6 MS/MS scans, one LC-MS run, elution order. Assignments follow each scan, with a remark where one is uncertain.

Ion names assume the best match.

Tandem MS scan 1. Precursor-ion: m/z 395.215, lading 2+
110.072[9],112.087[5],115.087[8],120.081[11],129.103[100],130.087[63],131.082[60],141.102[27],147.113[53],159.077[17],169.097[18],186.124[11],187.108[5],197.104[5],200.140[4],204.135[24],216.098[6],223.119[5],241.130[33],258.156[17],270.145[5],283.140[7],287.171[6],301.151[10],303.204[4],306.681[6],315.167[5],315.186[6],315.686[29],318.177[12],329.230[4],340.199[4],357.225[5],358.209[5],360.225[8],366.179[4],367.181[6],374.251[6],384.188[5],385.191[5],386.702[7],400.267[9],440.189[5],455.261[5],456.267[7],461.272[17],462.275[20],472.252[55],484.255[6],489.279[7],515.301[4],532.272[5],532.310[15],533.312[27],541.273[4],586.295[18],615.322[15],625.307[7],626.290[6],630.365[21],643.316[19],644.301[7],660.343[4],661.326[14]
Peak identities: 129.103 [y1-H2O] | 130.087 [y1-NH3] | 472.252 [b4] | 147.113 [y1] | 241.130 [b2-NH3] | 204.135 [y2] | 643.316 [b6] | 586.295 [b5] | 258.156 [b2] | 615.322 [a6] | 318.177 [y3] | 186.124 [y2-H2O] | 301.151 [y3-NH3] | 625.307 [b6-H2O] | 386.702 [precursor-NH3++] | 626.290 [b6-NH3] | 112.087 [immonium R-NH3] | 187.108 [y2-NH3] | 532.272 [y5] | 357.225 [b3] | 329.230 [a3] | 340.199 [b3-NH3]
Ranking:
1) TRVDNGK (0.98)
Share of listed intensity explained: 52%; Organism: Mus musculus; Specificity: one end was not made by the enzyme

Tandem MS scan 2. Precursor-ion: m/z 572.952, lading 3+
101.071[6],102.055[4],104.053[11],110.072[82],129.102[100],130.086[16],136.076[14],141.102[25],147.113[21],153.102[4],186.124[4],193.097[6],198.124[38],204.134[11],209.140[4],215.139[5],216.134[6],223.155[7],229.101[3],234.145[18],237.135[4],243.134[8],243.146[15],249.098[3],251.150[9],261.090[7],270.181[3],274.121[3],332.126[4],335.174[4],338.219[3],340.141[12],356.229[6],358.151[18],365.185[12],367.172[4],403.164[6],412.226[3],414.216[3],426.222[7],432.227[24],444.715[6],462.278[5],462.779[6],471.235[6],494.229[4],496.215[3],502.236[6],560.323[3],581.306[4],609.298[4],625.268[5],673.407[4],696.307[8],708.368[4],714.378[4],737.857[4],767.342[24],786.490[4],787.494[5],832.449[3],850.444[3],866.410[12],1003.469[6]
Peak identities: 129.102 [y1-H2O] | 110.072 [immonium H] | 767.342 [y7] | 147.113 [y1] | 234.145 [y2] | 130.086 [y1-NH3] | 243.146 [b2] | 866.410 [y8] | 340.141 [y6-NH3++] | 365.185 [y3] | 104.053 [immonium M] | 243.134 [int. IE] | 696.307 [y6] | 426.222 [b7++] | 261.090 [int. ME] | 1003.469 [y9] | 356.229 [b3] | 502.236 [y9++] | 216.134 [y2-H2O] | 403.164 [int. AAME] | 101.071 [immonium Q] | 625.268 [y5] | 215.139 [int. IE-CO] | 714.378 [b6] | 494.229 [y4] | 367.172 [int. TQH] | 237.135 [int. HV] | 209.140 [int. HV-CO] | 332.126 [int. AME] | 737.857 [y13++] | 102.055 [immonium E] | 338.219 [b3-H2O] | 496.215 [int. ETQH] | 274.121 [int. AAM]
Ranking:
1) (cam)-GKIETQHVAAMEMSK (0.60)
2) GK(cam)IETQHVAAMEMSK (0.15)
3) something else (0.25)

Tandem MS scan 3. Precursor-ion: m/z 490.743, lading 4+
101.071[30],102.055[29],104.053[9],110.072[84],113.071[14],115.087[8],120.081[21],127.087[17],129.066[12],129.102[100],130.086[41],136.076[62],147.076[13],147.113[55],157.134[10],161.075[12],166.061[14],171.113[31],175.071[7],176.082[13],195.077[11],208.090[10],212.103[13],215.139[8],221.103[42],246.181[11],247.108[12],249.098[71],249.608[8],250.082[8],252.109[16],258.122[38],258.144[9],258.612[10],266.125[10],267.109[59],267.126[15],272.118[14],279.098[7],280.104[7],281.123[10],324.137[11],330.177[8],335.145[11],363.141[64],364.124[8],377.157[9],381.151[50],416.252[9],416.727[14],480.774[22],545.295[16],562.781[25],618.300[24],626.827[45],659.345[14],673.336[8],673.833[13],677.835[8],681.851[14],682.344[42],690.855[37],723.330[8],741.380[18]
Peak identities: 129.102 [y1-H2O] | 110.072 [immonium H] | 249.098 [b2-H2O] | 363.141 [b3-H2O] | 136.076 [immonium Y] | 267.109 [b2] | 147.113 [y1] | 381.151 [b3] | 626.827 [y9++] | 682.344 [y10-NH3++] | 130.086 [y1-NH3] | 690.855 [y10++] | 101.071 [immonium Q] | 102.055 [a1] | 480.774 [y7++] | 741.380 [y11++] | 252.109 [int. HN] | 545.295 [y8++] | 681.851 [y10-H2O++] | 212.103 [int. NP] | 281.123 [b5-H2O++] | 258.144 [y2-NH3] | 104.053 [immonium M] | 416.252 [y6++] | 364.124 [b3-NH3]
Ranking:
1) EHNPTQYEERMRIQK with an M+1 precursor (0.99)
Share of listed intensity explained: 63%; Organism: Mus musculus

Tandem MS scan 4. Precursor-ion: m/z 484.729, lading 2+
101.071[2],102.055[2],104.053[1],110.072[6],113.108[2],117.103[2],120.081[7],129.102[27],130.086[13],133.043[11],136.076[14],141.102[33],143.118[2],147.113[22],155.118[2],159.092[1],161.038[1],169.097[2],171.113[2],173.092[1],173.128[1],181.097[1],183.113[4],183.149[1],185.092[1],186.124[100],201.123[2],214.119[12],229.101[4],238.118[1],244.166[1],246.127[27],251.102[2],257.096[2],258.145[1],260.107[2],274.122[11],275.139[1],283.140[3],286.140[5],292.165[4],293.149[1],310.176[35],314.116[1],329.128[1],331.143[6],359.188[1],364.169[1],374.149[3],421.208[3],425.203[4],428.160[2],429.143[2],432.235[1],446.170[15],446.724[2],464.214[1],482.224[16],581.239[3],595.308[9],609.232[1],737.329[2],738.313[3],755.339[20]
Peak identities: 186.124 [a2] | 310.176 [y2] | 246.127 [int. C(cam)L-CO] | 129.102 [y1-H2O] | 147.113 [y1] | 755.339 [y6] | 482.224 [y4] | 446.170 [int. C(cam)LGD] | 136.076 [immonium Y] | 130.086 [y1-NH3] | 214.119 [b2] | 274.122 [int. C(cam)L] | 133.043 [immonium C(cam)] | 595.308 [y5] | 331.143 [int. C(cam)LG] | 286.140 [int. LGD] | 292.165 [y2-H2O] | 425.203 [y3] | 374.149 [b3] | 738.313 [y6-NH3] | 737.329 [y6-H2O] | 143.118 [int. LG-CO] | 171.113 [int. LG] | 260.107 [int. VC(cam)] | 464.214 [y4-H2O] | 293.149 [y2-NH3]
Ranking:
1) (cam)-GVC(cam)LGDYK (0.70)
2) something else (0.30)

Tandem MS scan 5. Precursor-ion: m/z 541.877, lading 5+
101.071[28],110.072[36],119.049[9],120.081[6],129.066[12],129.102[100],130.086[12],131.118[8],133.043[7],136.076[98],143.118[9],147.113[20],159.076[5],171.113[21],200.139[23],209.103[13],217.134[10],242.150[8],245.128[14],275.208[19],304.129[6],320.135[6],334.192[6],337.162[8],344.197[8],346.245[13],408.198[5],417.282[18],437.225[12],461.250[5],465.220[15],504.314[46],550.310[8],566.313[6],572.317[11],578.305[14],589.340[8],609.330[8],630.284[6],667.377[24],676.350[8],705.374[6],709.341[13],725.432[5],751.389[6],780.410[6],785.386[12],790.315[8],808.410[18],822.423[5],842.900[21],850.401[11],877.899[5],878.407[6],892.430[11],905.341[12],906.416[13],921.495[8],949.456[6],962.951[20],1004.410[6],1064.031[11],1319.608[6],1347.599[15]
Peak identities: 129.102 [y1-H2O] | 136.076 [immonium Y] | 504.314 [y5] | 110.072 [immonium H] | 101.071 [immonium Q] | 667.377 [y6] | 200.139 [int. AK] | 842.900 [y14++] | 171.113 [b2] | 147.113 [y1] | 962.951 [b17++] | 275.208 [y2] | 417.282 [y4] | 578.305 [b6] | 245.128 [int. PF] | 346.245 [y3] | 209.103 [int. AH] | 129.066 [int. GA] | 130.086 [y1-NH3] | 785.386 [y13++] | 1064.031 [y18++] | 892.430 [y15++] | 217.134 [int. PF-CO] | 143.118 [a2] | 921.495 [b9] | 242.150 [b3] | 550.310 [a6] | 337.162 [int. QAH] | 344.197 [int. PFV] | 133.043 [immonium C(cam)] | 334.192 [y6++] | 705.374 [y12++] | 120.081 [immonium F] | 159.076 [int. SA] | 408.198 [int. AQAH] | 461.250 [b9++] | 822.423 [b8]
Ranking:
1) LGAQAHPFVVDC(cam)SQREEIYSAAKK with an M+1 precursor (0.99)
Share of listed intensity explained: 74%; Organism: Mus musculus

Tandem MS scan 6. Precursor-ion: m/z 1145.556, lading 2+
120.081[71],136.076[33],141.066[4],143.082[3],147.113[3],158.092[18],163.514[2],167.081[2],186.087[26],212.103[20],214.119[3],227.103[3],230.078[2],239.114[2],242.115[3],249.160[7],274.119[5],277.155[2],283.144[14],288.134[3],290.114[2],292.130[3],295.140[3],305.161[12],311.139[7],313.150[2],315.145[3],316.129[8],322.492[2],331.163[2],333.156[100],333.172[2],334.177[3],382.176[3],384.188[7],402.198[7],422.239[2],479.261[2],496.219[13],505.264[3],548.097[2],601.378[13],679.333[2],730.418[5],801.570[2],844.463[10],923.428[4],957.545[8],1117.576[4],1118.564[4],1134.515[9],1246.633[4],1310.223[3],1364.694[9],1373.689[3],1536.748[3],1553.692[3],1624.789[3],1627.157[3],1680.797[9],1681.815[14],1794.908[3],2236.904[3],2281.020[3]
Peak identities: 333.156 [b3] | 120.081 [immonium F] | 136.076 [immonium Y] | 186.087 [b2] | 158.092 [a2] | 283.144 [int. FY-CO] | 601.378 [y5] | 496.219 [b4] | 305.161 [a3] | 844.463 [y7] | 1680.797 [y14] | 316.129 [b3-NH3] | 957.545 [y8] | 311.139 [int. FY] | 249.160 [int. YI-CO] | 730.418 [y6] | 1117.576 [y9] | 292.130 [int. YQ] | 315.145 [b3-H2O] | 1373.689 [y11] | 1536.748 [y12] | 382.176 [int. AFY] | 147.113 [y1] | 334.177 [int. YIG] | 277.155 [int. YI]
Ranking:
1) NAFYIGSYQQC(cam)INEAQRVK with an M+1 precursor (0.98)
Share of listed intensity explained: 70%; Organism: Mus musculus

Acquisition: This one is from Mus musculus. Recorded for this sample: fraction: SAX fraction pH 11. Peptides were generated by digestion with trypsin. These are HCD spectra.